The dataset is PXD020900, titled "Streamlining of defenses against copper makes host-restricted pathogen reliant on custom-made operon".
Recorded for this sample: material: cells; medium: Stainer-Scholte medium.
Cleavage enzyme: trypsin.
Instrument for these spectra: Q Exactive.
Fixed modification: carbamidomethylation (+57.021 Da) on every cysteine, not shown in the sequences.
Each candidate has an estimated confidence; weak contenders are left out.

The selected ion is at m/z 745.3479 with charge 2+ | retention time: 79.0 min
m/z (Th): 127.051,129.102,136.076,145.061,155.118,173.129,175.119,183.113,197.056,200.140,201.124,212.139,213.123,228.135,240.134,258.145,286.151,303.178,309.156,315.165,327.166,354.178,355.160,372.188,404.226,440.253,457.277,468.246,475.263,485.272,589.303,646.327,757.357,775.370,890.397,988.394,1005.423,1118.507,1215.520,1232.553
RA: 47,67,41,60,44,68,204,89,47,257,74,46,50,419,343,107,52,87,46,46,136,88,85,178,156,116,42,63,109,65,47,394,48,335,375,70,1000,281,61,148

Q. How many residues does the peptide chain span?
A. A total of 14 residues.

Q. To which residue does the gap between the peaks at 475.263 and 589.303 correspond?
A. Measured gap 114.040 versus residue mass 114.043: a match to asparagine (N).

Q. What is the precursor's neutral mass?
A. 1488.681 Da, calculated as (m/z − 1.00728) × 2.

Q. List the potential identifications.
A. GSLNIDDEGNATQR
Certainty: near certain

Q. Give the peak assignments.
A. {"y1": 175.119, "y2": 303.178, "y3": 404.226, "y4": 475.263, "y5": 589.303, "y6": 646.327, "y7": 775.370, "y8": 890.397, "y9": 1005.423, "y10": 1118.507, "y11": 1232.553, "b2": 145.061, "b3": 258.145, "b4": 372.188, "b5": 485.272, "y2-NH3": 286.151, "y7-H2O": 757.357, "y9-NH3": 988.394, "y11-NH3": 1215.520, "b2-H2O": 127.051, "b3-H2O": 240.134, "b4-H2O": 354.178, "b4-NH3": 355.160, "b5-NH3": 468.246, "a5": 457.277, "internal-SL-CO": 173.129, "internal-SL-H2O": 183.113, "internal-LN-CO": 200.140, "internal-SL": 201.124, "internal-LN": 228.135, "internal-SLN": 315.165}

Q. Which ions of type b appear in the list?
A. b2, b3, b4 and b5.

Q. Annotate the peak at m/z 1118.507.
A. The m/z 1118.507 peak is y10, meaning the last 10 residues (IDDEGNATQR), charge 1+.